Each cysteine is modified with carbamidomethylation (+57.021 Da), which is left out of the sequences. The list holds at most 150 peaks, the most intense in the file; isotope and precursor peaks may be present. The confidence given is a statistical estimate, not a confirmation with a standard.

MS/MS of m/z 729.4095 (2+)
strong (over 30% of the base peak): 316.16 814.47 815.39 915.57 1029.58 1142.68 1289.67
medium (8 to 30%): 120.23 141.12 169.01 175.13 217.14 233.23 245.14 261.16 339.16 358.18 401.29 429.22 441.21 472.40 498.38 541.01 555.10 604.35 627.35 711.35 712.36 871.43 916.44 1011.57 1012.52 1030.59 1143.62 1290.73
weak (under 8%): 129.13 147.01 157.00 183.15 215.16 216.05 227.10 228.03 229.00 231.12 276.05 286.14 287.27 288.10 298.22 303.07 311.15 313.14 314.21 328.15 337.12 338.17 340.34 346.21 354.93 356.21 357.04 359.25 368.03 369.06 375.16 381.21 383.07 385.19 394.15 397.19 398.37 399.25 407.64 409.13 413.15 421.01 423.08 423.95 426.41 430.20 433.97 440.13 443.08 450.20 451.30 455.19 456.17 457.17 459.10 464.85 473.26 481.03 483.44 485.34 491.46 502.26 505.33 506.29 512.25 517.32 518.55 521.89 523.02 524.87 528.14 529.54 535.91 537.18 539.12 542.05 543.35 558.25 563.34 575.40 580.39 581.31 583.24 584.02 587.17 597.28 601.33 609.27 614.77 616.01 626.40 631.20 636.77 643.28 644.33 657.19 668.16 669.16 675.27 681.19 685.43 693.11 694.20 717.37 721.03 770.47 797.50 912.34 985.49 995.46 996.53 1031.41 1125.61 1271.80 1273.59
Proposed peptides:
#1 APFLNTPISTIQR [secure]
Mods: none
Calculated mass: 1456.8038 Da
Bond coverage: 9 of 12
Source protein: Transmembrane protein 33 homolog (LOC101256070, A0A3Q7FJW3)
Taxon: Solanum lycopersicum
Neutral mass: 1456.804 Da
Residues the ladder does not order: A1-P2, T10-Q12
What each peak is:
m/z 814.47: y7
m/z 1029.58: y9
m/z 1142.68: y10
m/z 915.57: y8
m/z 316.16: b3
m/z 815.39: y7 M+1
m/z 1289.67: y11
m/z 169.01: b2
m/z 1143.62: y10 M+1
m/z 1030.59: y9 M+1
m/z 604.35: y5
m/z 1012.52: y9-NH3
m/z 141.12: a2
m/z 429.22: b4
m/z 916.44: y8 M+1
m/z 1290.73: y11 M+1
m/z 175.13: y1
m/z 1011.57: y9-H2O
m/z 401.29: a4
m/z 120.23: immonium F
m/z 627.35: b6-NH3
m/z 543.35: b5
m/z 626.40: b6-H2O
m/z 717.37: y6
m/z 286.14: y2-NH3
m/z 430.20: b4 M+1
m/z 1125.61: y10-NH3
m/z 797.50: y7-NH3
m/z 517.32: y4
m/z 298.22: b3-H2O
m/z 644.33: b6

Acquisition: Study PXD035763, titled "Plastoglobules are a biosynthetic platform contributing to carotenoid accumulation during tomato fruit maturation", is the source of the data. Taxon: Solanum lycopersicum. Sample conditions: strain: Micro-Tom; material: fruit plastoglobules. Peptides were produced with trypsin as the protease. Run on Orbitrap Exploris 480. MS2 resolution: low (0.5 m/z tolerance).